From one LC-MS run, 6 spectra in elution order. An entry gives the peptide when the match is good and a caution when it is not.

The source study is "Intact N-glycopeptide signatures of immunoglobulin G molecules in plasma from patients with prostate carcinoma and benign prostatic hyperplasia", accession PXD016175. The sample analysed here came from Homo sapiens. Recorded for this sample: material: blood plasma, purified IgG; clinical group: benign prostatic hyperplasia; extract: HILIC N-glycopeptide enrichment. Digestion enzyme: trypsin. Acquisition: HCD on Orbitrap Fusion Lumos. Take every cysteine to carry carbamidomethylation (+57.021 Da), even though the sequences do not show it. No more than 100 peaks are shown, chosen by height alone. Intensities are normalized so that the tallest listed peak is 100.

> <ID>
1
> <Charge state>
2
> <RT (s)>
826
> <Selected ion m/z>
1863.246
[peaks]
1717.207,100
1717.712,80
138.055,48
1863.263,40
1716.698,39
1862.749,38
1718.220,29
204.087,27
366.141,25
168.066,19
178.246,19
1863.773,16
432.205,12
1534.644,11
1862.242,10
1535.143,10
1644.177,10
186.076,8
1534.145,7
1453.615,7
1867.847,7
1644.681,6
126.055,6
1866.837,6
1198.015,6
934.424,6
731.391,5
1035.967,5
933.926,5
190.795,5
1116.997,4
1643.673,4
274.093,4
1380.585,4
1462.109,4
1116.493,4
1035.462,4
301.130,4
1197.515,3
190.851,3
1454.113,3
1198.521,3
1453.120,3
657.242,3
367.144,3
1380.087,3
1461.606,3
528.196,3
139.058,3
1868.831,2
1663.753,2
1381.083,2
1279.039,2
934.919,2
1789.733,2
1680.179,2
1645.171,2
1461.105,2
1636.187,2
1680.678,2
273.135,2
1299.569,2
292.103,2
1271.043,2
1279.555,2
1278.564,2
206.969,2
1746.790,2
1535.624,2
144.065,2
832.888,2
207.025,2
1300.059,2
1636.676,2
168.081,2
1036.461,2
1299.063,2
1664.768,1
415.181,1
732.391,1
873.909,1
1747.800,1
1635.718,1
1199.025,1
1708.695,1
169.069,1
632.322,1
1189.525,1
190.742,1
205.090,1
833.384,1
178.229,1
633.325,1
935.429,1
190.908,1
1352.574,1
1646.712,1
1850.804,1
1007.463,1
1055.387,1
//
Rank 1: HYTNSSQDVTVPCR, glycosylated (about 2061 Da of glycan, composition uncertain), taking the precursor as the M+1 isotope peak
Chance of being right: 0.90
Ions assigned: 138.055 oxonium HexNAc fragment, 139.058 oxonium HexNAc fragment 13C, 144.065 oxonium HexNAc fragment, 168.066 oxonium HexNAc-2H2O, 169.069 oxonium HexNAc-2H2O 13C, 186.076 oxonium HexNAc-H2O, 204.087 oxonium HexNAc, 205.090 oxonium HexNAc 13C, 273.135 a2, 301.130 b2, 366.141 oxonium HexHexNAc, 367.144 oxonium HexHexNAc 13C, 415.181 y3-17, 432.205 y3, 528.196 oxonium Hex2HexNAc, 632.322 y5, 731.391 y6, 732.391 y6 13C, 933.926 Y1^2, 934.424 Y1^2 13C, 934.919 Y1^2 13C2, 935.429 Y1^2 13C3, 1035.462 Y2^2, 1035.967 Y2^2 13C, 1036.461 Y2^2 13C2, 1116.493 Y3^2, 1116.997 Y3^2 13C, 1197.515 Y4^2, 1198.015 Y4^2 13C, 1198.521 Y4^2 13C2, 1199.025 Y4^2 13C3, 1663.753 Y0, 1664.768 Y0 13C, 1866.837 Y1, 1867.847 Y1 13C

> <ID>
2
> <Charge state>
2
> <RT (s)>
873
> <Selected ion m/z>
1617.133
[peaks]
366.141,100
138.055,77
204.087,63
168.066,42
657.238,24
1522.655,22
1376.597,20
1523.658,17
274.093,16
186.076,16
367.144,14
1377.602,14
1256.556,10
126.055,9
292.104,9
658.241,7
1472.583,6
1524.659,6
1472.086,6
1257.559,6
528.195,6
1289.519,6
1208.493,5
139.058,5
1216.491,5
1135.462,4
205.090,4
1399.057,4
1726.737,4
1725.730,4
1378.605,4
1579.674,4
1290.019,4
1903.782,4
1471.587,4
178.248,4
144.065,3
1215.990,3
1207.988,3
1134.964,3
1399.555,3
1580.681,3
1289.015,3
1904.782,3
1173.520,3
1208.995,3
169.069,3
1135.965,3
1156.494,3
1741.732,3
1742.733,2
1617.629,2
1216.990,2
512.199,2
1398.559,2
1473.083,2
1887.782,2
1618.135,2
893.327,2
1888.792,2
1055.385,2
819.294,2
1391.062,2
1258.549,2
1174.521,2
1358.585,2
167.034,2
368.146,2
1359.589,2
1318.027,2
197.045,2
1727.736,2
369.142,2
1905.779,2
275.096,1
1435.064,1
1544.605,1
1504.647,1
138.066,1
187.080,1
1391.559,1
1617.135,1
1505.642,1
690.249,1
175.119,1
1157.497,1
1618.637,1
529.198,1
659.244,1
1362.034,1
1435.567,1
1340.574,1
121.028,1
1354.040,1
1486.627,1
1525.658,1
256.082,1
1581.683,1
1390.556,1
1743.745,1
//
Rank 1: no peptide assigned

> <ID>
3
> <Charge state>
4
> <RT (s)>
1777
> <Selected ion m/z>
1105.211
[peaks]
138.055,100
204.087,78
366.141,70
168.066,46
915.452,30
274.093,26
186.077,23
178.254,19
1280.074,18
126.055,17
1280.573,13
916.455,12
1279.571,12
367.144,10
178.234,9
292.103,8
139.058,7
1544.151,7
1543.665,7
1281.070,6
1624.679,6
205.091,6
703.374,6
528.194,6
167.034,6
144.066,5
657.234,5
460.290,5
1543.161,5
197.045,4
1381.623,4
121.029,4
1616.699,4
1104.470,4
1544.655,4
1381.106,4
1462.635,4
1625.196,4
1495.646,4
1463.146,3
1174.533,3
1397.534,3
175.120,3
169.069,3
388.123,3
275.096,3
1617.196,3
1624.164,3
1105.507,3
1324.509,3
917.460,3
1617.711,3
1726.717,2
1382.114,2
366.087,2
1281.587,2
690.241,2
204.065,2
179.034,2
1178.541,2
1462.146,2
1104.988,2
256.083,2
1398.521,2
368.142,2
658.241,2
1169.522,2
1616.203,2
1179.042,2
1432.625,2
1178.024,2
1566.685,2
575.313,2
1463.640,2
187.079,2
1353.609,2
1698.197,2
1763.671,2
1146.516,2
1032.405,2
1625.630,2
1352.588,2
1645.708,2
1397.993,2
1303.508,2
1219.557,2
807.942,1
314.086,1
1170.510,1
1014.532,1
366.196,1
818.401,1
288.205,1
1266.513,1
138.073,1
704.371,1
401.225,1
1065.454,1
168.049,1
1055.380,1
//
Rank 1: GLTFQQNASSM[Oxidation]CVPDQDTAIR with an N-glycan of about 2061 Da, composition not settled, taking the precursor as the M+2 isotope peak
Chance of being right: 0.90
Ions assigned: 138.055 oxonium HexNAc fragment, 139.058 oxonium HexNAc fragment 13C, 144.066 oxonium HexNAc fragment, 168.066 oxonium HexNAc-2H2O, 169.069 oxonium HexNAc-2H2O 13C, 175.120 y1, 186.077 oxonium HexNAc-H2O, 187.079 oxonium HexNAc-H2O 13C, 204.087 oxonium HexNAc, 205.091 oxonium HexNAc 13C, 288.205 y2, 366.141 oxonium HexHexNAc, 367.144 oxonium HexHexNAc 13C, 401.225 b4-18, 460.290 y4, 528.194 oxonium Hex2HexNAc, 575.313 y5, 703.374 y6, 704.371 y6 13C, 818.401 y7, 915.452 y8, 916.455 y8 13C, 917.460 y8 13C2, 1014.532 y9, 1174.533 y10, 1178.024 Y0^2, 1279.571 Y1^2, 1280.074 Y1^2 13C, 1280.573 Y1^2 13C2, 1281.070 Y1^2 13C3, 1324.509 b12-17, 1352.588 Y1+Fuc^2, 1381.106 Y2^2, 1462.146 Y3^2, 1462.635 Y3^2 13C, 1463.146 Y3^2 13C2, 1463.640 Y3^2 13C3, 1495.646 y13, 1543.161 Y4^2, 1543.665 Y4^2 13C, 1566.685 y14

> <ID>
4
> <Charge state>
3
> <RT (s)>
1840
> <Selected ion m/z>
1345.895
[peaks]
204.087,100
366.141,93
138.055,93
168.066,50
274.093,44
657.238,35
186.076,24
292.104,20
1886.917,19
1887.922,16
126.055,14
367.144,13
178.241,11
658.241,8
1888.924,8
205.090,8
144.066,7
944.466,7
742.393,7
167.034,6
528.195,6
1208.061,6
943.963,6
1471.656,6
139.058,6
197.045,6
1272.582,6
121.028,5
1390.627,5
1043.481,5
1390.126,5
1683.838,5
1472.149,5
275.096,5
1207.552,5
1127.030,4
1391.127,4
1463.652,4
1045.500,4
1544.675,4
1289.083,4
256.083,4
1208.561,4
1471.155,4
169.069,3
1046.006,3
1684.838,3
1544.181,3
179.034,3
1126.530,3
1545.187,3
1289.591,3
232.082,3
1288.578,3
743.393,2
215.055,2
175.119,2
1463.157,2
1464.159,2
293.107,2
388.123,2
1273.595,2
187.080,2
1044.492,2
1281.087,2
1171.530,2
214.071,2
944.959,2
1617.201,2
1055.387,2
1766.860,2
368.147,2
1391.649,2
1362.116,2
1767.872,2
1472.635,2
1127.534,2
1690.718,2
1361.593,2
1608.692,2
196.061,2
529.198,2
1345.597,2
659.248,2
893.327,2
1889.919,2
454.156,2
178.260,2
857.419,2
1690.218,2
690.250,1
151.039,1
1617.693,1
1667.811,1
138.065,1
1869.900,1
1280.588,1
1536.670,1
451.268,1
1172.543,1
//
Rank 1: LAN[Glycan:HexNAc4Hex5Fuc1NeuAc2]LTQGEDQYYLR at M+1
Chance of being right: 0.90
Ions assigned: 138.055 oxonium HexNAc fragment, 139.058 oxonium HexNAc fragment 13C, 144.066 oxonium HexNAc fragment, 168.066 oxonium HexNAc-2H2O, 169.069 oxonium HexNAc-2H2O 13C, 175.119 y1, 186.076 oxonium HexNAc-H2O, 187.080 oxonium HexNAc-H2O 13C, 204.087 oxonium HexNAc, 205.090 oxonium HexNAc 13C, 274.093 oxonium NeuAc-H2O, 275.096 oxonium NeuAc-H2O 13C, 292.104 oxonium NeuAc, 293.107 oxonium NeuAc 13C, 366.141 oxonium HexHexNAc, 367.144 oxonium HexHexNAc 13C, 368.147 oxonium HexHexNAc 13C2, 451.268 y3, 528.195 oxonium Hex2HexNAc, 529.198 oxonium Hex2HexNAc 13C, 657.238 oxonium HexHexNAcNeuAc, 658.241 oxonium HexHexNAcNeuAc 13C, 659.248 oxonium HexHexNAcNeuAc 13C2, 742.393 y5, 743.393 y5 13C, 857.419 y6, 943.963 Y1^2, 944.466 Y1^2 13C, 1043.481 y8, 1044.492 y8 13C, 1045.500 Y2^2, 1046.006 Y2^2 13C, 1126.530 Y3^2, 1127.030 Y3^2 13C, 1127.534 Y3^2 13C2, 1171.530 y9, 1172.543 y9 13C, 1207.552 Y4^2, 1208.061 Y4^2 13C, 1208.561 Y4^2 13C2, 1272.582 y10, 1273.595 y10 13C, 1288.578 Y5^2, 1289.083 Y5^2 13C, 1289.591 Y5^2 13C2, 1683.838 Y0, 1684.838 Y0 13C, 1886.917 Y1, 1887.922 Y1 13C, 1888.924 Y1 13C2, 1889.919 Y1 13C3

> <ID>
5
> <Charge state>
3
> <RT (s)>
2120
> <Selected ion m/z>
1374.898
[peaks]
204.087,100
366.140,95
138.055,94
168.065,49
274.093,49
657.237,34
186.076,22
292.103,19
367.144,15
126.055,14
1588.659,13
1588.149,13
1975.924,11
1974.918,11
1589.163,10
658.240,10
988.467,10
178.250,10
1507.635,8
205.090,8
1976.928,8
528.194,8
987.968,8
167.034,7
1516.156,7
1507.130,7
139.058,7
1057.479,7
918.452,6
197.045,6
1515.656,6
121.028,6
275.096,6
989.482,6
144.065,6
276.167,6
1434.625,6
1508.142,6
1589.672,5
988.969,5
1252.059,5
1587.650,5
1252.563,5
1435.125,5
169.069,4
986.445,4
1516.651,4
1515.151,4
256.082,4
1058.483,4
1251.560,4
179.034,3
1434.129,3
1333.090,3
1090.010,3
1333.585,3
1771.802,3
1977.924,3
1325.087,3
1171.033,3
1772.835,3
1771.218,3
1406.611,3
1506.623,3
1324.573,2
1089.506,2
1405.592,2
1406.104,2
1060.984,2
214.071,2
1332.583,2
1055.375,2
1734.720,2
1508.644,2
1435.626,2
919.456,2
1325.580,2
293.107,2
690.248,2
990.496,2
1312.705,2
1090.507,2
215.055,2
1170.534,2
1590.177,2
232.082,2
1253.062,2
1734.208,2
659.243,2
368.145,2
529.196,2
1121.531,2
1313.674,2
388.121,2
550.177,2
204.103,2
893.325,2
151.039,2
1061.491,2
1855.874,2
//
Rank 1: VCQDCPLLAPLN[Glycan:HexNAc4Hex5Fuc1NeuAc2]DTR
Chance of being right: 0.90
Ions assigned: 138.055 oxonium HexNAc fragment, 139.058 oxonium HexNAc fragment 13C, 144.065 oxonium HexNAc fragment, 168.065 oxonium HexNAc-2H2O, 169.069 oxonium HexNAc-2H2O 13C, 186.076 oxonium HexNAc-H2O, 204.087 oxonium HexNAc, 205.090 oxonium HexNAc 13C, 274.093 oxonium NeuAc-H2O, 275.096 oxonium NeuAc-H2O 13C, 276.167 y2, 292.103 oxonium NeuAc, 293.107 oxonium NeuAc 13C, 366.140 oxonium HexHexNAc, 367.144 oxonium HexHexNAc 13C, 368.145 oxonium HexHexNAc 13C2, 528.194 oxonium Hex2HexNAc, 529.196 oxonium Hex2HexNAc 13C, 657.237 oxonium HexHexNAcNeuAc, 658.240 oxonium HexHexNAcNeuAc 13C, 659.243 oxonium HexHexNAcNeuAc 13C2, 986.445 b8, 987.968 Y1^2, 988.467 Y1^2 13C, 988.969 Y1^2 13C2, 1057.479 b9, 1058.483 b9 13C, 1089.506 Y2^2, 1090.010 Y2^2 13C, 1090.507 Y2^2 13C2, 1170.534 Y3^2, 1171.033 Y3^2 13C, 1251.560 Y4^2, 1252.059 Y4^2 13C, 1252.563 Y4^2 13C2, 1253.062 Y4^2 13C3, 1332.583 Y5^2, 1333.090 Y5^2 13C, 1333.585 Y5^2 13C2, 1974.918 Y1, 1975.924 Y1 13C, 1976.928 Y1 13C2, 1977.924 Y1 13C3

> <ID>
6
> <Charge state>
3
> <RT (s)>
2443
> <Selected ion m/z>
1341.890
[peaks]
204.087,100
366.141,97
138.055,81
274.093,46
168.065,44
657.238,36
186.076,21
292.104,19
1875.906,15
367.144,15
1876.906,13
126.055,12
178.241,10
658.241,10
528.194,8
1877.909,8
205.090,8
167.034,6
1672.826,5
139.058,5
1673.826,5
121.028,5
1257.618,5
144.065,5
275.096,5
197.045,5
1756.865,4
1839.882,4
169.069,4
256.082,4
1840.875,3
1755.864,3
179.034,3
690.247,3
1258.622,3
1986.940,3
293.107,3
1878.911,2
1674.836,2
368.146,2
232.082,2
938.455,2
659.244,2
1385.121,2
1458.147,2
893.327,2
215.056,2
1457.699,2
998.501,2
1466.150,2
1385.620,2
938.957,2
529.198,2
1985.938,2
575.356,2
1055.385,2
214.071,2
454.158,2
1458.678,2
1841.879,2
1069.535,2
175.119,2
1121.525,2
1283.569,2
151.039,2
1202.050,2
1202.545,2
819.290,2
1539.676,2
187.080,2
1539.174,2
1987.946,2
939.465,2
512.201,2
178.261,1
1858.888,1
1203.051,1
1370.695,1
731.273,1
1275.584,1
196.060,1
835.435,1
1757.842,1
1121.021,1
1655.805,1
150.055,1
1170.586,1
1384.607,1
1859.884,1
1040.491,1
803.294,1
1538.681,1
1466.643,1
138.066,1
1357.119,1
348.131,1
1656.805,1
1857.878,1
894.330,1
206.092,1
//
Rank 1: N[Glycan:HexNAc4Hex5Fuc1NeuAc2]TSISTAYMELSSLR
Chance of being right: 0.90
Ions assigned: 138.055 oxonium HexNAc fragment, 139.058 oxonium HexNAc fragment 13C, 144.065 oxonium HexNAc fragment, 168.065 oxonium HexNAc-2H2O, 169.069 oxonium HexNAc-2H2O 13C, 175.119 y1, 186.076 oxonium HexNAc-H2O, 187.080 oxonium HexNAc-H2O 13C, 204.087 oxonium HexNAc, 205.090 oxonium HexNAc 13C, 206.092 oxonium HexNAc 13C2, 274.093 oxonium NeuAc-H2O, 275.096 oxonium NeuAc-H2O 13C, 292.104 oxonium NeuAc, 293.107 oxonium NeuAc 13C, 366.141 oxonium HexHexNAc, 367.144 oxonium HexHexNAc 13C, 368.146 oxonium HexHexNAc 13C2, 512.201 oxonium HexHexNAcFuc, 528.194 oxonium Hex2HexNAc, 529.198 oxonium Hex2HexNAc 13C, 575.356 y5, 657.238 oxonium HexHexNAcNeuAc, 658.241 oxonium HexHexNAcNeuAc 13C, 659.244 oxonium HexHexNAcNeuAc 13C2, 835.435 y7, 938.455 Y1^2, 938.957 Y1^2 13C, 939.465 Y1^2 13C2, 998.501 y8, 1069.535 y9, 1121.021 Y3^2, 1121.525 Y3^2 13C, 1170.586 y10, 1202.050 Y4^2, 1202.545 Y4^2 13C, 1203.051 Y4^2 13C2, 1257.618 y11, 1258.622 y11 13C, 1370.695 y12, 1672.826 Y0, 1673.826 Y0 13C, 1674.836 Y0 13C2, 1875.906 Y1, 1876.906 Y1 13C, 1877.909 Y1 13C2, 1878.911 Y1 13C3